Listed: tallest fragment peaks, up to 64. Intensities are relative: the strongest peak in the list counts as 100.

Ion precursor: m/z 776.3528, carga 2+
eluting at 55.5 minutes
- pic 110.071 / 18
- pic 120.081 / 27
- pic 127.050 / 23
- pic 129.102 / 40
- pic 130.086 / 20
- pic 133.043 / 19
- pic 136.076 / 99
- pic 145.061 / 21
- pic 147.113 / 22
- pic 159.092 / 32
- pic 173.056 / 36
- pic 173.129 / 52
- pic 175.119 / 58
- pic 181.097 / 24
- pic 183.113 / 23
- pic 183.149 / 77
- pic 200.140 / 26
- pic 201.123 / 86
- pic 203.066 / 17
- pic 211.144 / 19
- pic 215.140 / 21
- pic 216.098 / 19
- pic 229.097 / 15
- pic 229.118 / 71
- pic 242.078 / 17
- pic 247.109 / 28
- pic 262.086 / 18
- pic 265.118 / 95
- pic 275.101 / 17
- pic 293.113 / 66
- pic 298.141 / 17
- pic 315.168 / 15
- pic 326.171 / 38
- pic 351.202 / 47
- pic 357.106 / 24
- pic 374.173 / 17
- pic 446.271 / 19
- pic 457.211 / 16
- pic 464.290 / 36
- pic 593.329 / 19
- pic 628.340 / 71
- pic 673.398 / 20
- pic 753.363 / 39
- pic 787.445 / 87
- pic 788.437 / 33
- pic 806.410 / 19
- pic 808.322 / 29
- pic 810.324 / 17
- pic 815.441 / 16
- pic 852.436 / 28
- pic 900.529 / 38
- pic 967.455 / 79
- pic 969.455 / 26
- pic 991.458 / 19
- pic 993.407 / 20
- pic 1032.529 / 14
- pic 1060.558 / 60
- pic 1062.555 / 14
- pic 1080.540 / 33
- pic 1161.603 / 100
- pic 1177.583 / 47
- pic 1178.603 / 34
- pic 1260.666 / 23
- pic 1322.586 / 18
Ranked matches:
1. GDSDPIDVC(+57.02)EIGFK: confident, 99%
Formula: C66H102N16O25S | Calculated mass: 1550.6923 Da | Precursor error: -0.8 ppm | Explained intensity: 26% | Bond coverage: 10 of 13 | Protein match: Inorganic pyrophosphatase (RRG08_027704, A0AAE0XM83) | Protein's organism: Elysia crispata | Order not fixed by the main ion series: G1-D2, S3-D4, G12-F13
Matched peaks: [(120.081, "F immonium"), (129.102, "y1-H2O"), (130.086, "y1-NH3"), (133.043, "C(cam) immonium"), (145.061, "a2"), (147.113, "y1"), (173.056, "b2"), (242.078, "b3-H2O"), (326.171, "int DPI"), (351.202, "y3"), (357.106, "b4-H2O"), (464.290, "y4"), (593.329, "y5"), (753.363, "y6"), (852.436, "y7"), (967.455, "y8"), (1080.540, "y9"), (1177.583, "y10")]

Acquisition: The sample material stems from Elysia crispata. Sample details: material: mucus; time: adult. Proteolysis: trypsin. Instrument: Q Exactive; fragmentation: HCD.